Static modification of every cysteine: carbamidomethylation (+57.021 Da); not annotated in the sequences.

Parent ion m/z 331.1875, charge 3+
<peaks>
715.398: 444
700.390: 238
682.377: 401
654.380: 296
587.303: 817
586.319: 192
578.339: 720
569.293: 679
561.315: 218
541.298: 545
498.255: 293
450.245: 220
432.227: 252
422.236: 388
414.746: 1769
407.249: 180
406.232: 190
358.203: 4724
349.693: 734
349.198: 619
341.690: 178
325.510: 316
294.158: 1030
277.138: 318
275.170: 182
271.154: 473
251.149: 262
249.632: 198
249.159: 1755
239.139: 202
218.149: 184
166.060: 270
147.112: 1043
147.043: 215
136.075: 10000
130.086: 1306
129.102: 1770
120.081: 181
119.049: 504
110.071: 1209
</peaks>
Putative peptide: YLHRFGAK 99%
Mods: none | Molecular formula: C47H70N14O10 | Theoretical neutral mass: 990.5399 Da | Share of listed intensity explained: 79% | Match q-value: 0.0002 | Observed mass: 990.541 Da | Stretches of unproven order: none
Labelled peaks:
<peaks>
715.398: 444 = y6
700.390: 238 = unassigned
682.377: 401 = unassigned
654.380: 296 = unassigned
587.303: 817 = unassigned
586.319: 192 = unassigned
578.339: 720 = y5
569.293: 679 = unassigned
561.315: 218 = y5-17
541.298: 545 = unassigned
498.255: 293 = int HRFG
450.245: 220 = unassigned
432.227: 252 = unassigned
422.236: 388 = y4
414.746: 1769 = y7^2
407.249: 180 = int LHR
406.232: 190 = y7-17^2
358.203: 4724 = y6^2
349.693: 734 = y6-17^2
349.198: 619 = unassigned
341.690: 178 = unassigned
325.510: 316 = prec-17^3
294.158: 1030 = unassigned
277.138: 318 = unassigned
275.170: 182 = y3
271.154: 473 = unassigned
251.149: 262 = int LH
249.632: 198 = unassigned
249.159: 1755 = a2
239.139: 202 = y6^3
218.149: 184 = y2
166.060: 270 = unassigned
147.112: 1043 = y1
147.043: 215 = unassigned
136.075: 10000 = immonium Y
130.086: 1306 = y1-17
129.102: 1770 = y1-18
120.081: 181 = immonium F
119.049: 504 = unassigned
110.071: 1209 = immonium H
</peaks>

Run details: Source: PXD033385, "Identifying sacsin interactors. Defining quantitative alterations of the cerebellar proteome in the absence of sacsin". The study covers Homo sapiens and Mus musculus. Mouse cerebellum lysed in 8 M urea, in-solution trypsin digestion, label-free nLC-ESI-MS/MS on Orbitrap Exploris 480; sacsin immunoprecipitation eluates from differentiated SH-SY5Y cells analysed on Q Exactive HF. The sample: strain: C57BL/6; material: cerebellum; genotype: wild type; extract: whole tissue lysate (8 M urea); method: Orbitrap Exploris 480. The digestion used trypsin. The peptide ions were fragmented by HCD.